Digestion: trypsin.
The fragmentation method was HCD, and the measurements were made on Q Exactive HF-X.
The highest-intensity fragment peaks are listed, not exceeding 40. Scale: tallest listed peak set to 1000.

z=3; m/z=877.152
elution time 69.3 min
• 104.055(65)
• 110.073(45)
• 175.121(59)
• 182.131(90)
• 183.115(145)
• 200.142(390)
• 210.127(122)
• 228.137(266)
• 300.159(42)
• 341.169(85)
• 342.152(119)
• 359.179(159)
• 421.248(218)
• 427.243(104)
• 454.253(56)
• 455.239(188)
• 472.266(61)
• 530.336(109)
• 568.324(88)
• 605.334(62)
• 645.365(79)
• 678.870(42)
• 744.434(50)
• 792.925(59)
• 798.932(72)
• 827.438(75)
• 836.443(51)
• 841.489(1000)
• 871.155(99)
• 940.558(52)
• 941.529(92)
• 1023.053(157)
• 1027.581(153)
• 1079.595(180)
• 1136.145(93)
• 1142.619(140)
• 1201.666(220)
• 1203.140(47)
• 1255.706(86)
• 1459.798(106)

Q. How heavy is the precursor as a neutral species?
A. It comes to 2628.434 Da, via (m/z − 1.00728) × 3.

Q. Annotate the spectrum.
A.
175.121: y1 +R
530.336: y4 +EIL
645.365: y5 +D
744.434: y6 +V
841.489: y7 +P
421.248: y7 2+
940.558: y8 +V
1142.619: y10 +DS
1255.706: y11 +L
1459.798: y13 +GF
798.932: y14 2+ +H
1023.053: y18 2+
1079.595: y19 2+ +L
1136.145: y20 2+ +I
1201.666: y21 2+ +M
228.137: b2 +QV
359.179: b3 +M
472.266: b4 +I
210.127: b2-H2O
341.169: b3-H2O
342.152: b3-NH3
454.253: b4-H2O
455.239: b4-NH3
568.324: b5-NH3
605.334: b11-H2O 2+
678.870: b12-H2O 2+
792.925: b14-H2O 2+
836.443: b15-H2O 2+
200.142: a2
871.155: p-H2O 3+
104.055: imm M
110.073: imm H

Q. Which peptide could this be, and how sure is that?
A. QVMILYALTHGFLDSVPVDEILR (secure)